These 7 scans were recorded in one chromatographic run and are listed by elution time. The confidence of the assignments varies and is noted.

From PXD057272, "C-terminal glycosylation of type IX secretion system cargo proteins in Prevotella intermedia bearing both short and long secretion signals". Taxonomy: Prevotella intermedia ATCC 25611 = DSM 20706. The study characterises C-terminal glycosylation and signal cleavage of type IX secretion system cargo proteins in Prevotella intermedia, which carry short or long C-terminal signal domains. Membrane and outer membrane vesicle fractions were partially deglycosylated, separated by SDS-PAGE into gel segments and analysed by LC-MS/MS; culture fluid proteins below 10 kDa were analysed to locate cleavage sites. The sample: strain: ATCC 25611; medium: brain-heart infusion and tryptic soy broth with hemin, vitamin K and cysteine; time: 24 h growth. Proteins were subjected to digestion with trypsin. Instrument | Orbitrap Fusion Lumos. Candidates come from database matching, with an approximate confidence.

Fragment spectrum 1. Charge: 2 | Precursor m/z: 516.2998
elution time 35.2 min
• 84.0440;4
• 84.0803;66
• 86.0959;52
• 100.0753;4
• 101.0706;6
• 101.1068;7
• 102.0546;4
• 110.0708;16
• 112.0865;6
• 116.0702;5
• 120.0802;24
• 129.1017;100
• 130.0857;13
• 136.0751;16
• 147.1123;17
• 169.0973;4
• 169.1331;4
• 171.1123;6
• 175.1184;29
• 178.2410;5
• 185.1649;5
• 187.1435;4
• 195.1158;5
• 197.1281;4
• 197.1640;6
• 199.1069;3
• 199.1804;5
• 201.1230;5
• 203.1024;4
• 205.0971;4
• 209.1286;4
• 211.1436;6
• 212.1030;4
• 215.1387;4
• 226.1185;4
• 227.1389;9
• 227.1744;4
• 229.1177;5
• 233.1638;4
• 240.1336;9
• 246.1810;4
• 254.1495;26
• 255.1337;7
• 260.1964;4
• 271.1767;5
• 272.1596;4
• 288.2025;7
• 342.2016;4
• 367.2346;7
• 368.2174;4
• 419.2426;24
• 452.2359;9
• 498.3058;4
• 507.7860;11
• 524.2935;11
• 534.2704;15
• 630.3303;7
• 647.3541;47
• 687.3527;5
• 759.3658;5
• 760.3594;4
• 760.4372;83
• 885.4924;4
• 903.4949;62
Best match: KE(+14.02)IIDMLR (prob. 90%)
Modifications: methylation on E2; Matched intensity: 59%; Protein: 2-amino-3-ketobutyrate coenzyme A ligase (kbl, A0A2G9II59); Neutral mass: 1030.585 Da; Order not fixed by the main ion series: none
Fragment ions:
175.12: y1
288.20: y2
419.24: y3
534.27: y4
647.35: y5
760.44: y6
903.49: y7
272.16: b2
271.18: y2-17
630.33: y5-17
885.49: y7-18
254.15: b2-18
255.13: b2-17
367.23: b3-18
368.22: b3-17
101.11: a1
507.79: precursor-17^2
199.18: II-28 internal
201.12: ID-28 internal
227.17: II internal
229.12: ID internal
342.20: IID internal
84.08: immonium K-17
86.10: immonium L/I
112.09: immonium R-17

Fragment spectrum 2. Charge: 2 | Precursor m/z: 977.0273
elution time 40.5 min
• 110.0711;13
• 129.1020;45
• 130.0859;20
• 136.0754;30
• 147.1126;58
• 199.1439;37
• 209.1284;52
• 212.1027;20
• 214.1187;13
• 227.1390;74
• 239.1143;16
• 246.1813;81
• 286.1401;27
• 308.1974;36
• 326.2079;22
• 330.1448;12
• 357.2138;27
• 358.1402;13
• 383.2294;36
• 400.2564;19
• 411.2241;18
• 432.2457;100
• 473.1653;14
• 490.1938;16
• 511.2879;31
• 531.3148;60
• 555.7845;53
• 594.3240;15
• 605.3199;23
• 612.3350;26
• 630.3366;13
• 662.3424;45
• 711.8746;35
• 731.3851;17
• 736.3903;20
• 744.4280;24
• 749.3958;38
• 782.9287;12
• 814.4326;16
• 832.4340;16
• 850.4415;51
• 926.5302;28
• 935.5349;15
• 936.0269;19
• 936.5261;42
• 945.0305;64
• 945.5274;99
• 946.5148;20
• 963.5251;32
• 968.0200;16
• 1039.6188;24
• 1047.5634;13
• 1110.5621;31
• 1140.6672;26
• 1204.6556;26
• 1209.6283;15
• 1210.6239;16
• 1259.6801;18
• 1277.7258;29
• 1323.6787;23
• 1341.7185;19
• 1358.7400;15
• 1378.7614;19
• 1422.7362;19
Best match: (+26.02)-LSVGQTHTIM(+15.99)VNVVGEVK (prob. 85%); or anything else (prob. 15%)
Modifications: an acetaldehyde adduct on the N-terminus and oxidation on M10; Matched intensity: 85%; Neutral mass: 1952.040 Da; Order not fixed by the main ion series: L1-S2, G15-E16
Fragment ions:
147.11: y1
246.18: y2
432.25: y4
531.31: y5
744.43: y7
1204.66: y11
1341.72: y12
814.43: y15^2
227.14: b2
326.21: b3
383.23: b4
511.29: b5
612.34: b6
749.40: b7
850.44: b8
963.53: b9
1110.56: b10
555.78: b10^2
1209.63: b11
605.32: b11^2
1323.68: b12
662.34: b12^2
1422.74: b13
711.87: b13^2
129.10: y1-18
130.09: y1-17
357.21: y3-18
926.53: y9-64
1039.62: y10-64
1140.67: y11-64
1277.73: y12-64
1378.76: y13-64
209.13: b2-18
308.20: b3-18
594.32: b6-18
731.39: b7-18
832.43: b8-18
1259.68: b12-64
1358.74: b13-64
199.14: a2
935.53: a9
945.03: precursor-64^2
968.02: precursor-18^2
214.12: VN internal
239.11: TH internal
286.14: VGE internal
110.07: immonium H
945.53: precursor-64^2 iso1
1210.62: b11 iso1

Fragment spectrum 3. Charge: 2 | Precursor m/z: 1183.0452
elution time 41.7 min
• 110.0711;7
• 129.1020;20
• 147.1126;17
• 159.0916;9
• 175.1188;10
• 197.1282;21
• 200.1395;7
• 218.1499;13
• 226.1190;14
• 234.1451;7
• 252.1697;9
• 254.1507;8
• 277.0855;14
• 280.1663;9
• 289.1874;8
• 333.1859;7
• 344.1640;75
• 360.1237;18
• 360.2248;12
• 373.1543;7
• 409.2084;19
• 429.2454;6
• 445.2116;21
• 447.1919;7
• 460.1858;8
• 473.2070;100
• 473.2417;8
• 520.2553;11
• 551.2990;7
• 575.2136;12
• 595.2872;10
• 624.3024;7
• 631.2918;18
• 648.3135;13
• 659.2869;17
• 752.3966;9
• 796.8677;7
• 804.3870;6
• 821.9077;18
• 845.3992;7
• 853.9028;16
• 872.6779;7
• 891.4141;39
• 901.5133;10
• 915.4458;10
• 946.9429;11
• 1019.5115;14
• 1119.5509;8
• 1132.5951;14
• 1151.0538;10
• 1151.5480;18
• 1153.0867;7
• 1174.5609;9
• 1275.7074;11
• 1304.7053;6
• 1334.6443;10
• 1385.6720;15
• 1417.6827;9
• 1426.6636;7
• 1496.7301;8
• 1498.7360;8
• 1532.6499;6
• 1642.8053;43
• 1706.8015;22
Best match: (+42.01)-LGMEWPQM(+15.99)SDLKGWQC(+57.02)AAAK (prob. 85%); or anything else (prob. 15%)
Modifications: acetylation on the N-terminus, oxidation on M8 and carbamidomethylation on C16; Matched intensity: 64%; Neutral mass: 2364.076 Da; Order not fixed by the main ion series: L1-M3, P6-M8, S9-D10, G13-W14
Fragment ions:
147.11: y1
218.15: y2
289.19: y3
360.22: y4
520.26: y5
648.31: y6
891.41: y8
1019.51: y9
1132.60: y10
1334.64: y12
1706.80: y15
853.90: y15^2
946.94: y16^2
344.16: b3
473.21: b4
659.29: b5
129.10: y1-18
200.14: y2-18
631.29: y6-17
1417.68: y13-64
796.87: y14-17^2
1642.81: y15-64
821.91: y15-64^2
445.21: a4
226.12: PQ internal
373.15: PQM(+15.99) internal
460.19: PQM(+15.99)S internal
575.21: PQM(+15.99)SD internal
159.09: immonium W

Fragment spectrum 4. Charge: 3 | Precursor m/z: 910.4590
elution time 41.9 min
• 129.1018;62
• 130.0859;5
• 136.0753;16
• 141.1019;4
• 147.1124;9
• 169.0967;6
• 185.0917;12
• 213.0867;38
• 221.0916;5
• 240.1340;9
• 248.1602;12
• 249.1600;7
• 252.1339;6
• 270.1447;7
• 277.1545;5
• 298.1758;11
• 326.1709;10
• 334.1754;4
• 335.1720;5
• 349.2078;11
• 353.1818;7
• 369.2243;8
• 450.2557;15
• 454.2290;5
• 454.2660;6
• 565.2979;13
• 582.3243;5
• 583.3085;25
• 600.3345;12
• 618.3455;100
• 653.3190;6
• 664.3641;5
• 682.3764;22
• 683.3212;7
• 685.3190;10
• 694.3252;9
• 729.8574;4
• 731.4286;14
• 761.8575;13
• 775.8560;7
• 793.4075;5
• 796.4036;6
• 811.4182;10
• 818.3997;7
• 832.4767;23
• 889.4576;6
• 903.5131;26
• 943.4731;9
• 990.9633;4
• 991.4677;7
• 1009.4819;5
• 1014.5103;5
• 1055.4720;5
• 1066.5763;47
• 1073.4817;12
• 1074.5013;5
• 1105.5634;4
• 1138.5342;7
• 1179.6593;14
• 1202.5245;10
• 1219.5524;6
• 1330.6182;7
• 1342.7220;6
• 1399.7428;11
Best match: (+26.02)-EGLKEVEM(+15.99)DEKGYIYATLPATTTK (prob. 90%)
Modifications: an acetaldehyde adduct on the N-terminus and oxidation on M8; Matched intensity: 84%; Protein: Peptidase T (pepT, A0A2A6EH26); Neutral mass: 2728.355 Da; Order not fixed by the main ion series: E1-G2, M8-D9, P19-A20
Fragment ions:
147.11: y1
248.16: y2
349.21: y3
450.26: y4
618.35: y6
731.43: y7
832.48: y8
903.51: y9
1066.58: y10
1179.66: y11
1342.72: y12
1399.74: y13
213.09: b2
326.17: b3
454.27: b4
583.31: b5
682.38: b6
811.42: b7
1073.48: b9
1202.52: b10
1330.62: b11
694.33: b12^2
775.86: b13^2
129.10: y1-18
130.09: y1-17
600.33: y6-18
565.30: b5-18
664.36: b6-18
793.41: b7-18
1009.48: b9-64
1055.47: b9-18
685.32: b12-18^2
990.96: b17-18^2
185.09: a2
298.18: a3
141.10: PA-28 internal
169.10: PA internal
221.09: GY internal
249.16: YI-28 internal
252.13: PAT-18 internal
270.14: PAT internal
277.15: YI internal
334.18: GYI internal
136.08: immonium Y
991.47: b17-18^2 iso1

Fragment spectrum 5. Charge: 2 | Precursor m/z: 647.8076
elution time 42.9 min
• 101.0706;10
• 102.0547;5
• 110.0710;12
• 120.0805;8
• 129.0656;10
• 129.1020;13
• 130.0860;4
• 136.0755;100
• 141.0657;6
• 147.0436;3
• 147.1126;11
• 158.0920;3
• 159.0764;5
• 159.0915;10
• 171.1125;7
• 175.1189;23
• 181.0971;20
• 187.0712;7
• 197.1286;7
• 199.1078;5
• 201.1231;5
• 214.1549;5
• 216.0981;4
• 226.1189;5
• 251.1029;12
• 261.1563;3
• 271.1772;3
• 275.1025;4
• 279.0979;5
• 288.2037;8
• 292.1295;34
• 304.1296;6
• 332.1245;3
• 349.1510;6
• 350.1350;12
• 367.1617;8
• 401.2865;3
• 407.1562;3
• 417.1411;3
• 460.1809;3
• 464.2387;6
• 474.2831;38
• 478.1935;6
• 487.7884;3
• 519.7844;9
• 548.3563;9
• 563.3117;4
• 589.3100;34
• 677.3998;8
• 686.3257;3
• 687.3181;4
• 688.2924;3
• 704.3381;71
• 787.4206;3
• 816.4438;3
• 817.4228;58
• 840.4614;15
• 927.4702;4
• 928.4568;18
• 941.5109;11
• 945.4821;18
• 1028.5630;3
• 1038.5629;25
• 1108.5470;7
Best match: ADYQIN(+0.98)DWLR (prob. 99%)
Modifications: deamidation on N6; Matched intensity: 66%; Neutral mass: 1293.601 Da; Order not fixed by the main ion series: A1-D2
Fragment ions:
175.12: y1
288.20: y2
474.28: y3
589.31: y4
704.34: y5
817.42: y6
945.48: y7
1108.55: y8
187.07: b2
350.14: b3
478.19: b4
158.09: y1-17
271.18: y2-17
686.33: y5-18
927.47: y7-18
928.46: y7-17
464.24: y7-18^2
332.12: b3-18
460.18: b4-18
688.29: b6-18
159.08: a2
251.10: DY-28 internal
279.10: DY internal
292.13: YQ internal
407.16: DYQ internal
417.14: N(+0.98)DW internal
101.07: immonium Q
136.08: immonium Y
159.09: immonium W

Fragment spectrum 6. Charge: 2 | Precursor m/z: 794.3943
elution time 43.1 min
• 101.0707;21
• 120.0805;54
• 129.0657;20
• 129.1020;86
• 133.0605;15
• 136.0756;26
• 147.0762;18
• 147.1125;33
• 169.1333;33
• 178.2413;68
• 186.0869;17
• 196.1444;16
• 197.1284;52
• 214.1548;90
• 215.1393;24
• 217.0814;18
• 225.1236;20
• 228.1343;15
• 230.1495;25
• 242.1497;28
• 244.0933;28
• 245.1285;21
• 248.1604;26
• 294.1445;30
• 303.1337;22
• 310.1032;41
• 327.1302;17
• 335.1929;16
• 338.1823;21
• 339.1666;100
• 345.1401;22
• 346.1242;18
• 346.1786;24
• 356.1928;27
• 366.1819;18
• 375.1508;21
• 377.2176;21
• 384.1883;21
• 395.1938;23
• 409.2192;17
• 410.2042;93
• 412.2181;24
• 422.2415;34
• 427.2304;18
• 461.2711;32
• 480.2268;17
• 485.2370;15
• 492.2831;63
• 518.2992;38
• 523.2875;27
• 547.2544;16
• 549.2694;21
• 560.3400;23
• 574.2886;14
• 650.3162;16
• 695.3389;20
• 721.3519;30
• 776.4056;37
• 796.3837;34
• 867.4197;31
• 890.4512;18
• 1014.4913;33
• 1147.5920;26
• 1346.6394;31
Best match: QINAFFATGDTKFQ (prob. 99%)
Modifications: none; Matched intensity: 51%; Neutral mass: 1586.774 Da; Specificity: one end was not made by the enzyme; Order not fixed by the main ion series: Q1-I2, G9-D10
Fragment ions:
147.08: y1
294.14: y2
422.24: y3
523.29: y4
695.34: y6
796.38: y7
867.42: y8
1014.49: y9
1346.64: y12
242.15: b2
356.19: b3
427.23: b4
721.35: b13^2
129.07: y1-18
225.12: b2-17
338.18: b3-18
339.17: b3-17
409.22: b4-18
410.20: b4-17
101.07: a1
214.15: a2
186.09: NA internal
217.08: DT internal
228.13: IN internal
230.15: TK internal
345.14: ATGD internal
366.18: AFF internal
375.15: TGDT internal
377.22: TKF internal
480.23: NAFF internal
120.08: immonium F

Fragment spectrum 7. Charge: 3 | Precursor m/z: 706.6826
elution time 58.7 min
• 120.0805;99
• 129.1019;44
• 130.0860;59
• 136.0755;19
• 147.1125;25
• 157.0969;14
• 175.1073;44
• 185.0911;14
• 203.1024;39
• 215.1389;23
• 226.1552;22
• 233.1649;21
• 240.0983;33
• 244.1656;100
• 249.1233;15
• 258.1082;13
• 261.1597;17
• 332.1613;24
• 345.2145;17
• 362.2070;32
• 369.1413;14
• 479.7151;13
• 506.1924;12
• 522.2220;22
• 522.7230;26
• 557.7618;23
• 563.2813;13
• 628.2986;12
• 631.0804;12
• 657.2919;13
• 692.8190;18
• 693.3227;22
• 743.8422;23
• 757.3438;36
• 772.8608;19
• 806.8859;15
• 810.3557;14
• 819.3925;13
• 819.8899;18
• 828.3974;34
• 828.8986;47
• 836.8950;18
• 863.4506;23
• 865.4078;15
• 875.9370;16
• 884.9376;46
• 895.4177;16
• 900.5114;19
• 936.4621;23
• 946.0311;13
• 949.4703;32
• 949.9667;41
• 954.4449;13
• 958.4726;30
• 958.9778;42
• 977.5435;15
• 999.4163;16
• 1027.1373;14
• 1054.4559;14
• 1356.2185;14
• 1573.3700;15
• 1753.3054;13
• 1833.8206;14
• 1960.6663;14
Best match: TTFIINEEGVIEEIFTPK, carrying a calcium ion in place of two protons (+37.947 Da) at an undetermined site (prob. 40%); or anything else (prob. 60%)
Neutral mass: 2117.026 Da
Fragment ions:
147.11: y1
244.17: y2
345.21: y3
863.45: y7
828.40: y14^2
884.94: y15^2
958.47: y16^2
203.10: b2
129.10: y1-18
130.09: y1-17
226.16: y2-18
819.39: y14-18^2
819.89: y14-17^2
875.94: y15-18^2
949.47: y16-18^2
949.97: y16-17^2
185.09: b2-18
332.16: b3-18
175.11: a2
157.10: GV internal
233.16: FI-28 internal
249.12: TF internal
261.16: FI internal
362.21: TFI internal
120.08: immonium F
828.90: y14^2 iso1
958.98: y16^2 iso1